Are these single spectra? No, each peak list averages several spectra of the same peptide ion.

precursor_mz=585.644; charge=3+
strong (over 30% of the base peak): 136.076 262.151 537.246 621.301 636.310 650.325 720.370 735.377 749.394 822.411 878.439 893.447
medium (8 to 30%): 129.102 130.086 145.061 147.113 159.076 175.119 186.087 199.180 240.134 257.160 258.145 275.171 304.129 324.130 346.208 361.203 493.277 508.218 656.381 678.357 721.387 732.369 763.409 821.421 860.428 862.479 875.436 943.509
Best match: VNGHEVLIASGGQFAQK
Probability: 0.99
Other possibilities: none found
Modifications: none | Elemental formula: C77H123N23O24 | Matched intensity: 55%
Identified fragments:
mz,ion
147.113,y1
275.171,y2
346.208,y3
493.277,y4
678.357,y6
735.377,y7
822.411,y8
893.447,y9
537.246,b5
636.310,b6
749.394,b7
862.479,b8
129.102,y1-H2O
130.086,y1-NH3
257.160,y2-H2O
258.145,y2-NH3
875.436,y9-H2O
732.369,b7-NH3
145.061,int SG
159.076,int AS
186.087,int GQ
324.130,int GHE

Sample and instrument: The sample under study is from Escherichia coli. For these spectra the fragmentation method was HCD.